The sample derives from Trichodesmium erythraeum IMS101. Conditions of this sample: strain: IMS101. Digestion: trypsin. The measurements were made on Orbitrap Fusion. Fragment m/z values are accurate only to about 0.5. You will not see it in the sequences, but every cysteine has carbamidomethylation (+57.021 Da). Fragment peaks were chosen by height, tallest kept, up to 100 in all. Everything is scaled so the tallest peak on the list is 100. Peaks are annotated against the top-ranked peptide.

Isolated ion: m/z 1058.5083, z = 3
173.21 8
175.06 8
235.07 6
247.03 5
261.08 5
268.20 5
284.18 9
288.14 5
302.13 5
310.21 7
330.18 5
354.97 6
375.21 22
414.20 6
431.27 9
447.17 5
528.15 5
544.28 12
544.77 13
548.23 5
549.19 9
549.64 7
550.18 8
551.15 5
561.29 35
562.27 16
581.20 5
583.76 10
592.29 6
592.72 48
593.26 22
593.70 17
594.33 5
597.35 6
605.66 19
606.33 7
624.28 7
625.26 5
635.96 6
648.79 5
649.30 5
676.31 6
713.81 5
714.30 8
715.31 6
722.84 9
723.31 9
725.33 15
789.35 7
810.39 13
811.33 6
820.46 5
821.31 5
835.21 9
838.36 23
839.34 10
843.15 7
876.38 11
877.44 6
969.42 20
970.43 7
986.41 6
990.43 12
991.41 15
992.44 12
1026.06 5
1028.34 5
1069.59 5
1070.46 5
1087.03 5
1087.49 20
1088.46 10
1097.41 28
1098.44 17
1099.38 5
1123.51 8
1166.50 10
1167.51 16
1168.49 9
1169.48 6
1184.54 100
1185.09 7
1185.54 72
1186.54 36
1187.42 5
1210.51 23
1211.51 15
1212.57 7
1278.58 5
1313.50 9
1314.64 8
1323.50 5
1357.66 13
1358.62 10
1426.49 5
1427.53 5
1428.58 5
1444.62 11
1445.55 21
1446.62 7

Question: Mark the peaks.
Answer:
175.06 y_1
247.03 b_2
288.14 y_2
375.21 y_3
544.28 y_5-NH3 or y_10 2+
549.19 b_9 2+
561.29 y_5
562.27 y_5 13C
592.72 y_11 2+
676.31 y_6
722.84 b_12 2+ or y_13 2+
725.33 b_6
789.35 y_7
810.39 a_7
838.36 b_7
839.34 b_7 13C
876.38 y_8
877.44 y_8 13C
969.42 b_8
970.43 b_8 13C
990.43 y_9
1070.46 y_10-NH3
1087.49 y_10
1088.46 y_10 13C
1097.41 b_9
1098.44 b_9 13C
1166.50 y_11-H2O
1167.51 y_11-NH3
1184.54 y_11
1210.51 b_10
1211.51 b_10 13C
1313.50 y_12
1314.64 y_12 13C
1357.66 b_11
1358.62 b_11 13C
1444.62 y_13 or b_12

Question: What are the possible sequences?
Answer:
1. DMVQNHLMQLFSLTAMEPPNSLDADSIR (confident)

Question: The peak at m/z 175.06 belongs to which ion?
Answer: The ion y_1 accounts for m/z 175.06: the last residue (R), charge 1+.

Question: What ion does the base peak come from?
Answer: m/z 1184.54 represents y_11, namely the last 11 residues (PPNSLDADSIR), charge 1+.

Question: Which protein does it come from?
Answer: Glucose-6-phosphate 1-dehydrogenase (zwf, Q118F3), residues 254 to 281.

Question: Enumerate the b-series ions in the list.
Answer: b2, b6, b7, b8, b9, b10 and b11.